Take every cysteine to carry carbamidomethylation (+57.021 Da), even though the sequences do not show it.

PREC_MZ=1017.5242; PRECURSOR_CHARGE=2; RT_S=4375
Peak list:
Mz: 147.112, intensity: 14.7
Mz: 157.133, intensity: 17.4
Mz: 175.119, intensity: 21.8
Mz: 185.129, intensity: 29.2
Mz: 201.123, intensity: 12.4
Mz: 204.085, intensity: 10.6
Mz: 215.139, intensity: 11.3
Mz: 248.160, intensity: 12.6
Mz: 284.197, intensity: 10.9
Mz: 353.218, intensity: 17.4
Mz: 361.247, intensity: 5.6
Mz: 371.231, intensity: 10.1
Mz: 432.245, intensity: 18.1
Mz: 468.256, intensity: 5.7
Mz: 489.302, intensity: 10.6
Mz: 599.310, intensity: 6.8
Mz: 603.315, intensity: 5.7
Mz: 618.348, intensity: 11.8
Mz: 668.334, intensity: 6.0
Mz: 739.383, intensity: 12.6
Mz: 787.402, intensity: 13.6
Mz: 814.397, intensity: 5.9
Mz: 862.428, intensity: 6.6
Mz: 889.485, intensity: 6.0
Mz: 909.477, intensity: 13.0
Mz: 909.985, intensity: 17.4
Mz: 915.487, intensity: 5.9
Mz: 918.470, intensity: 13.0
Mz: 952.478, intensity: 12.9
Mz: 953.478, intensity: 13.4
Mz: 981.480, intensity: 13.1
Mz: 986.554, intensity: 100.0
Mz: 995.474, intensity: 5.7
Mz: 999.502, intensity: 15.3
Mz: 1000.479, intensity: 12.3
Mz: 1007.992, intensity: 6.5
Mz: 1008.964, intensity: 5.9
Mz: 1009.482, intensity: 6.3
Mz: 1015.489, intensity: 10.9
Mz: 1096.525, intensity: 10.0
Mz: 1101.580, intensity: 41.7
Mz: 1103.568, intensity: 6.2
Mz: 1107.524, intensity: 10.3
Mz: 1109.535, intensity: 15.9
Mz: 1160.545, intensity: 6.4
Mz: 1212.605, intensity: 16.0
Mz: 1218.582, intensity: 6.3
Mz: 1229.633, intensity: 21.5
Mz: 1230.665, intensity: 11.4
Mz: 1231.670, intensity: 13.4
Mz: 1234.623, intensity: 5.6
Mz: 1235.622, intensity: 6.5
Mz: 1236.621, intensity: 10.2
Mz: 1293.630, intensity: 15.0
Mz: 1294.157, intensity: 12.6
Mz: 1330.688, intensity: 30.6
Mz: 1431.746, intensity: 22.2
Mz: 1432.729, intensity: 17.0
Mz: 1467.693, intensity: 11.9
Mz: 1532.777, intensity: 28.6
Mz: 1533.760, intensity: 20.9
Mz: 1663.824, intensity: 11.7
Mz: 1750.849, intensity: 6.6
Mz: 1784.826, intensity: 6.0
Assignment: AIVSMTTTQDPSALEQLTK, probability 0.99
Molecular formula: C86H148N22O32S
Calculated monoisotopic mass: 2033.0351 Da
Intensity explained: 51%
Bonds covered: 15 of 18
Precursor neutral mass: 2033.034 Da
What each peak is:
y1	147.112
a2	157.133
b2	185.129
int LT	215.139
y2	248.160
b3	284.197
b4-H2O	353.218
y3	361.247
b4	371.231
y4	489.302
b6	603.315
y5	618.348
b8-H2O	787.402
y8	889.485
y9	986.554
y10	1101.580
y11-NH3	1212.605
y11	1229.633
y12	1330.688
y13	1431.746
y14	1532.777
y15	1663.824
y16	1750.849

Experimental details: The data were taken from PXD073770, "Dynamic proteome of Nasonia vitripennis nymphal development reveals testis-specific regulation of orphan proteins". This sample is of Nasonia vitripennis origin. The peptides result from digestion with trypsin. Acquisition instrument: Q Exactive HF.